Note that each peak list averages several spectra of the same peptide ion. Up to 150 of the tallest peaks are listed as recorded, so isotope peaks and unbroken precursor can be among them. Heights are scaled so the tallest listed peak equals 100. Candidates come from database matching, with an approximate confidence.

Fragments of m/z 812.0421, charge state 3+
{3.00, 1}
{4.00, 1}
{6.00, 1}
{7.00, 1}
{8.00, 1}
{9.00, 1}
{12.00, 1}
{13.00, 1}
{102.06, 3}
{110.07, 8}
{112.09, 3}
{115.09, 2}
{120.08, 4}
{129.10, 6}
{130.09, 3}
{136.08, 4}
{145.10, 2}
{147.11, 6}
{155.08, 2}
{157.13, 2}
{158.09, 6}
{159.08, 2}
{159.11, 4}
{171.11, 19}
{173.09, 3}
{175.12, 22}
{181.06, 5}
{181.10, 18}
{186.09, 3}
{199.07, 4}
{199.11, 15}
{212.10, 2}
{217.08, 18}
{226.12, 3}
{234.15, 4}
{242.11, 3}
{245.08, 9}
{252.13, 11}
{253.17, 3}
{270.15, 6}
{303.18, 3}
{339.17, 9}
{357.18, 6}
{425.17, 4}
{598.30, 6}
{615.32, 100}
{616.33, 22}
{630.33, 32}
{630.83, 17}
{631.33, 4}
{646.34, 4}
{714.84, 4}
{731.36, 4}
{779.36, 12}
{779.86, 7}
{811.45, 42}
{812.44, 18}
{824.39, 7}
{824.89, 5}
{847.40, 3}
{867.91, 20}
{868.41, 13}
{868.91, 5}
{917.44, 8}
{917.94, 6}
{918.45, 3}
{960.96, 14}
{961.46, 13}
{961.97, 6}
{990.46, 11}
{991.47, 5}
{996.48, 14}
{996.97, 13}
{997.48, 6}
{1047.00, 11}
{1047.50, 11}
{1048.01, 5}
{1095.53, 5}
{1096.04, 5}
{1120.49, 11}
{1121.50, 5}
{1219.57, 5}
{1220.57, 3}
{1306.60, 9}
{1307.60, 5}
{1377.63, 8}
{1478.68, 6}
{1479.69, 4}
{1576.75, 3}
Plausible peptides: {"DEPTASVSGESDIRPYDPNTQR": 0.99}
Modifications: none
Molecular formula: C100H156N30O41
Bonds covered: 13 of 21
Source protein: Flagellar motor switch protein FliM (fliM, P06974)
Location: 23-44
Residues whose order the peaks leave open: D1-E2, G9-E10, S11-D12, I13-R14, P15-D17, P18-T20
Fragment annotation: 102.06: immonium E, 112.09: immonium R-NH3, 136.08: immonium Y, 145.10: int. TA-CO, 155.08: int. TA-H2O, 158.09: y1-NH3, 159.08: int. AS, 171.11: int. PT-CO, 173.09: int. TA, 175.12: y1, 181.10: int. PT-H2O, 199.11: int. PT, 212.10: int. PN, 217.08: a2, 245.08: b2, 252.13: int. PTA-H2O, 270.15: int. PTA, 303.18: y2, 357.18: int. PTAS, 425.17: b4-H2O, 598.30: y5-NH3, 615.32: y5, 616.33: y5 isotope, 630.33: y10^2+, 630.83: y10^2+ isotope, 631.33: y10^2+ 2nd isotope, 731.36: y12^2+, 824.39: y14^2+, 824.89: y14^2+ isotope, 867.91: y15^2+, 868.41: y15^2+ isotope, 868.91: y15^2+ 2nd isotope, 917.44: y16^2+, 917.94: y16^2+ isotope, 918.45: y16^2+ 2nd isotope, 960.96: y17^2+, 961.46: y17^2+ isotope, 961.97: y17^2+ 2nd isotope, 990.46: y8, 991.47: y8 isotope, 996.48: y18^2+, 996.97: y18^2+ isotope, 997.48: y18^2+ 2nd isotope, 1047.00: y19^2+, 1047.50: y19^2+ isotope, 1048.01: y19^2+ 2nd isotope, 1095.53: y20^2+, 1096.04: y20^2+ isotope

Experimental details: The origin of the sample is Escherichia coli. Fragmentation | HCD.